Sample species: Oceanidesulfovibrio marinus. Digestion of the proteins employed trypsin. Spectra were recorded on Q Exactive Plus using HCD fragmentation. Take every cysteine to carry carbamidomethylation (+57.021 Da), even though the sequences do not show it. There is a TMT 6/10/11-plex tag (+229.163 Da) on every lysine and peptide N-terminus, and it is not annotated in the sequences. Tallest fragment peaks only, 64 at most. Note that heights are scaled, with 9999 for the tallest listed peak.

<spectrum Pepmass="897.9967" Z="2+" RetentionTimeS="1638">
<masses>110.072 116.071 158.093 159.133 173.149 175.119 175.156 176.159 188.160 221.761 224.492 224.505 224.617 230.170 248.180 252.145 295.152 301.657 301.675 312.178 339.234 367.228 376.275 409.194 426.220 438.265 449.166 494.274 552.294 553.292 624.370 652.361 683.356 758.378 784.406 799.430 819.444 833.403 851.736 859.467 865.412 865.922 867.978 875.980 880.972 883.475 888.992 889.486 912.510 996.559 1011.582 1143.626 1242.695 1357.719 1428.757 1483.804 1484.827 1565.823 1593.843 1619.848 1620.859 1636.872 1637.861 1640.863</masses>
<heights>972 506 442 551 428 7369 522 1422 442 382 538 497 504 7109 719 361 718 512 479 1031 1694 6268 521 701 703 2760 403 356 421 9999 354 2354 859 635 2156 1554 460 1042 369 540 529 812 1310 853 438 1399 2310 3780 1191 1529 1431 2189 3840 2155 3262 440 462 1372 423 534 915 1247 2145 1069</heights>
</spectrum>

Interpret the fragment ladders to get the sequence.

The uncharged mass of the precursor at m/z 897.9967 (2+) is 1793.979 Da.

From the C-terminus, the y series, with water plus one proton (19.018) as its origin:
y1 175.119: +156.101 = R
y2 312.178: +137.059 = H
y3 426.220: +114.042 = N
y 683.356: +257.136 = maybe A + W, or R + T; order not shown
y 784.406: +101.050 = T
y 883.475: +99.069 = V
y 996.559: +113.084 = L/I
y 1143.626: +147.067 = F
y 1242.695: +99.069 = V
y 1357.719: +115.024 = D
y 1428.757: +71.038 = A
From: last y ion; to: whole peptide (MH+); difference: 366.23 = H with the terminal +229.16

Take a proton (1.007) as the start and read the b series from the N-terminus:
b1 367.228: +366.221 = H with the terminal +229.16
b2 438.265: +71.037 = A
b3 553.292: +115.027 = D
b4 652.361: +99.069 = V
b5 799.430: +147.069 = F
b6 912.510: +113.080 = L/I
b7 1011.582: +99.072 = V
b 1483.804: +472.222 = a stretch of undetermined residues
b 1620.859: +137.055 = H
From the final b ion to the full peptide (MH+, water subtracted): 156.12 = R

These singly charged ions give only part of the sequence: HADVFLVT[257.136]NHR. Leu and Ile weigh the same, so both are written L.

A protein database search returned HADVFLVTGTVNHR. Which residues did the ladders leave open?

The gap of 257.136 is GTV, calculated 257.138.
The whole peptide comes to 1793.974 Da, against 1793.979 measured.

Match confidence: 0.99
Interpreted peaks:
110.07 → imm H
158.09 → y1-NH3
175.12 → y1
230.17 → whole tag
295.15 → y2-NH3
312.18 → y2
339.23 → a1
367.23 → b1
409.19 → y3-NH3
426.22 → y3
438.27 → b2
553.29 → b3
624.37 → a4
652.36 → b4
683.36 → y6
784.41 → y7
799.43 → b5
883.48 → y8
888.99 → precursor-H2O^2
889.49 → precursor-NH3^2
912.51 → b6
996.56 → y9
1011.58 → b7
1143.63 → y10
1242.70 → y11
1357.72 → y12
1428.76 → y13
1483.80 → b12
1620.86 → b13